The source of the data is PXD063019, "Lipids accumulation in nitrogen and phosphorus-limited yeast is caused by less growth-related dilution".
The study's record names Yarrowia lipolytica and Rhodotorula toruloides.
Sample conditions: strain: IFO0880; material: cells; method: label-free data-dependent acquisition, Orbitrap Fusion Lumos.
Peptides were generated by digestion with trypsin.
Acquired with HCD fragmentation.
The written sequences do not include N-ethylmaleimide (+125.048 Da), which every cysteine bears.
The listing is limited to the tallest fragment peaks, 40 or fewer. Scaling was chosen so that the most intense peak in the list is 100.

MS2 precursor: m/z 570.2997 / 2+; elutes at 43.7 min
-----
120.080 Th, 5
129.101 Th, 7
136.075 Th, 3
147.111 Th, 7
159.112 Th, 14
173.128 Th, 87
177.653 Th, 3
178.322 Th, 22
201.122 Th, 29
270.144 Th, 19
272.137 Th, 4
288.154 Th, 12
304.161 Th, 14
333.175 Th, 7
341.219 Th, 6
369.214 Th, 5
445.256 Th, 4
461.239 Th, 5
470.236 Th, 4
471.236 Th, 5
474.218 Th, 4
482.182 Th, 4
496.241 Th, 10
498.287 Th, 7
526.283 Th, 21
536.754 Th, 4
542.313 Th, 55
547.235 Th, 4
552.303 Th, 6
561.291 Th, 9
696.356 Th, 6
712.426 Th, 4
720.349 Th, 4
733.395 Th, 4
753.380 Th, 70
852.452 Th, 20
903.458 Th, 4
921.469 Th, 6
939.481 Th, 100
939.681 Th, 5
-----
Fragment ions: y1 +K (147.111), y3 +GE (333.175), y4 +Y (496.241), y6 +TV (696.356), y7 +G (753.380), y8 +V (852.452), y9 +S (939.481), y9++ (470.236), b2 +SL (201.122), b3 +S (288.154), y1-H2O (129.101), y9-H2O (921.469), y9-H2O++ (461.239), b3-H2O (270.144), b4-H2O (369.214), a2 (173.128), precursor-H2O++ (561.291), imm. Y (136.075)
Best candidate: SLSVGTVYGEK
Posterior probability: 99%
Other possibilities: none
Formula: C50H82N12O18; Theoretical neutral mass: 1138.5870 Da; Backbone bonds with an ion: 7 of 10